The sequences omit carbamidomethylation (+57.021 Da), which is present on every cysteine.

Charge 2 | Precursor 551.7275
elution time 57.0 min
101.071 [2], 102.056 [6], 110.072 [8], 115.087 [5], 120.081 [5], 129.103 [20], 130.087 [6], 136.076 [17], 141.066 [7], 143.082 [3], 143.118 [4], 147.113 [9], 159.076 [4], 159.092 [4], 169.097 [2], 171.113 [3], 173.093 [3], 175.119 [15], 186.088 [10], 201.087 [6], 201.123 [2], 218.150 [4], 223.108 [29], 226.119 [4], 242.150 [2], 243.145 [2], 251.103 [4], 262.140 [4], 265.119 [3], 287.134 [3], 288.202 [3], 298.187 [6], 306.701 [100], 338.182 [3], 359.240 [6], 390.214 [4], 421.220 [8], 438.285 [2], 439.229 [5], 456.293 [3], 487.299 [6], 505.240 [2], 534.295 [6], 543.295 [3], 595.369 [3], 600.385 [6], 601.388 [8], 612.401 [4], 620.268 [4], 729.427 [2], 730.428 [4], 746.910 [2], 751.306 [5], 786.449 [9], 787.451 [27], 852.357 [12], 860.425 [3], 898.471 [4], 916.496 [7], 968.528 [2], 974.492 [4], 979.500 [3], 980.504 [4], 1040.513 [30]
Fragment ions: y1-H2O = 129.103, y1-NH3 = 130.087, imm Y = 136.076, y1 = 147.113, imm W = 159.092, a2 = 223.108, b2 = 251.103, y3 = 390.214, y4 = 505.240, y5 = 620.268, y6 = 751.306, y7 = 852.357
Best match: SYTMDDGWK
Estimated confidence: 0.99
Alternatives: -
Modifications: none; Molecular formula: C48H67N11O17S; Error: -3.0 ppm; Matched intensity: 23%; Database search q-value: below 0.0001; Protein: LIM domain only 7 (Lmo7, A0AAQ4VMW3); Position in protein: 925-933; Species: Mus musculus; Measured neutral mass: 1101.440 Da; Order not shown by the fragments: S1-Y2, G7-W8
Probably co-isolated: GGAEGELQALR [z=2] - y1 = 175.119, b3 = 186.088, y2 = 288.202, y3 = 359.240, y4 = 487.299, y5 = 600.385, y6 = 729.427, y7 = 786.449

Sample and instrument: The sample was prepared from Mus musculus. Recorded for this sample: genotype: wild type; health: healthy. Proteins were cut into peptides with trypsin. Instrument: Q Exactive HF-X; fragmentation: HCD.